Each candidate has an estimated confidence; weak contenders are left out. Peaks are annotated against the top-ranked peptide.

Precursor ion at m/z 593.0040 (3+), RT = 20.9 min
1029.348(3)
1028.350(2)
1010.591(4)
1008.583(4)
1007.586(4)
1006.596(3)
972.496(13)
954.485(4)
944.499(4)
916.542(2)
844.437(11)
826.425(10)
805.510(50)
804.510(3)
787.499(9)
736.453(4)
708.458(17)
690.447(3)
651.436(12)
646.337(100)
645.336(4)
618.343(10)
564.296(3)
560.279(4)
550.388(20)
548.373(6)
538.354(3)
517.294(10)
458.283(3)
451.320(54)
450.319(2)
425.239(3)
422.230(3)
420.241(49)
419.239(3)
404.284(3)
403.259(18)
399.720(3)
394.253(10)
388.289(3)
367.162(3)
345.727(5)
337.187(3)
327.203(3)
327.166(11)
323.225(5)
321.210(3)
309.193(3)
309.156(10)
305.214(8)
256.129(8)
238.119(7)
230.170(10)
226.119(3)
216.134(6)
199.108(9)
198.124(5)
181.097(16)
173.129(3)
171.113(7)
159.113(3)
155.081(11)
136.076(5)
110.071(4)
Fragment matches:
y1 +K[+304.2071]: 451.320
y2 +V: 550.388
y3 +T: 651.436
y4 +G: 708.458
y5 +P: 805.510
y5^2: 403.259
b1 +[+304.2071]-D: 420.241
b2 +P: 517.294
b3 +E: 646.337
b5 +PT: 844.437
b6 +Q: 972.496
y4-H2O: 690.447
y4-H2O^2: 345.727
y5-H2O: 787.499
y5-H2O^2: 394.253
y6-NH3: 916.542
y6-H2O^2: 458.283
b5-H2O: 826.425
b6-H2O: 954.485
a3: 618.343
a6: 944.499
PG internal: 155.081
PT-CO internal: 171.113
PT-H2O internal: 181.097
QP-CO internal: 198.124
PT internal: 199.108
QP internal: 226.119
PGT-H2O internal: 238.119
PGT internal: 256.129
PTQ-H2O internal: 309.156
PTQ internal: 327.166
whole tag: 305.214
Candidate: [+304.2071]-DPEPTQPGTVK[+304.2071] - 0.99
PTMs: a TMTpro tag on the N-terminus and a TMTpro tag on K11
Cleavages seen: 9 of 10
Protein match: Neural cell adhesion molecule 1 (Ncam1, P13595)
Observed mass: 1775.990 Da
Termini: one end was not made by the enzyme
Residues whose order the peaks leave open: P4-T5

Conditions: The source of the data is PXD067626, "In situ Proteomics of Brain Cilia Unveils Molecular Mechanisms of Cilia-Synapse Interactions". The biological material was derived from Mus musculus. Experimental condition: extract: streptavidin-enriched biotinylated proteins; fraction: fraction 3. The protease used was trypsin. Ions fragmented via HCD.